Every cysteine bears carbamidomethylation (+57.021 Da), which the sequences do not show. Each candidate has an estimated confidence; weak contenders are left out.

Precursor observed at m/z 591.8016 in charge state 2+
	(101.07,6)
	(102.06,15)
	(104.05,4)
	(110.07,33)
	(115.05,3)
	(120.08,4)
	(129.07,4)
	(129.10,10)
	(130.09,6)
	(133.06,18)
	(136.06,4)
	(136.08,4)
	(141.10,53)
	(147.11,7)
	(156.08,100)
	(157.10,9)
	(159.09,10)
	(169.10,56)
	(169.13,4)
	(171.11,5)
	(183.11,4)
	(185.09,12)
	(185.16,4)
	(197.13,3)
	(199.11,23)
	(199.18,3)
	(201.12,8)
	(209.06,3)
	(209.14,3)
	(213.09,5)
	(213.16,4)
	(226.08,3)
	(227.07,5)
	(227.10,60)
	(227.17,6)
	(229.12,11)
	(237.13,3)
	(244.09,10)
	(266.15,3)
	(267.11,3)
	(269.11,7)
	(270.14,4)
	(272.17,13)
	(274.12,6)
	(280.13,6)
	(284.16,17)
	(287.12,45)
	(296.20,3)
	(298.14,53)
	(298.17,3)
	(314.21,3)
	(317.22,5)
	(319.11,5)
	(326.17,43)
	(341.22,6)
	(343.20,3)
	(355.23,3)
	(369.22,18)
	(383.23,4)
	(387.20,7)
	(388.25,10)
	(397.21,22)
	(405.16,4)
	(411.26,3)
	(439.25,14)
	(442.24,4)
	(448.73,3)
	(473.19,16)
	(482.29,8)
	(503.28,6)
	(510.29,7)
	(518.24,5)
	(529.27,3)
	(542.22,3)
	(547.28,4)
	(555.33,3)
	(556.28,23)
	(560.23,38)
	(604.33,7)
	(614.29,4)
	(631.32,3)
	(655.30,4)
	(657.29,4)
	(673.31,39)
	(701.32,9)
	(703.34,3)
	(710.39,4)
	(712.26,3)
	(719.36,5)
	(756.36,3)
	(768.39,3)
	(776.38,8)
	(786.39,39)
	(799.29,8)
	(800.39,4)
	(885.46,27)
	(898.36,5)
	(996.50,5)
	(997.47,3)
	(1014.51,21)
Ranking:
1. APEVILSWMH (99%)
Modifications: none
Calculated monoisotopic mass: 1181.5903 Da
Precursor mass error: -1.4 ppm
Intensity explained: 73%
Protein: Mitogen-activated protein kinase 13 (MAPK13, O15264)
Protein positions: 190-199
Protein's organism: Homo sapiens
Termini: one end was not made by the enzyme
Stretches of unproven order: none
Fragment assignments: {"102.06": "Imm-E", "104.05": "Imm-M", "110.07": "Imm-H", "141.10": "a2", "156.08": "y1", "159.09": "Imm-W", "169.10": "b2", "183.11": "int(LS-H2O)", "185.16": "int(VI-CO)", "199.11": "int(PE-CO)", "199.18": "int(IL-CO)", "201.12": "int(LS)", "213.16": "int(VI)", "227.10": "int(PE)", "227.17": "int(IL)", "229.12": "int(EV)", "269.11": "y2-H2O", "270.14": "a3", "274.12": "int(SW)", "280.13": "b3-H2O", "287.12": "y2", "296.20": "int(ILS-H2O)", "298.14": "b3", "314.21": "int(ILS)", "326.17": "int(PEV)", "387.20": "int(LSW)", "397.21": "b4", "405.16": "int(SWM)", "439.25": "int(PEVI)", "473.19": "y3", "482.29": "a5", "510.29": "b5", "518.24": "int(LSWM)", "542.22": "y4-H2O", "547.28": "y9-H2O(2+)", "556.28": "y9(2+)", "560.23": "y4", "655.30": "y5-H2O", "673.31": "y5", "768.39": "y6-H2O", "786.39": "y6", "885.46": "y7", "996.50": "y8-H2O", "1014.51": "y8"}

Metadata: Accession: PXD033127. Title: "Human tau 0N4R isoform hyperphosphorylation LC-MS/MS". In terms of species, the sample is from Homo sapiens. Recombinant tau reduced (DTT), alkylated (iodoacetamide), trypsin digested; nanoUPLC C18 2-40% B over 30 min; Q Exactive Orbitrap, resolution 35000, m/z 380-1500, top 20 HCD. Sample details: material: recombinant tau 0N4R protein; genotype: wild type tau; treatment: PKA then SAPK4 phosphorylation. The protease used was trypsin. Spectra were acquired on Q Exactive.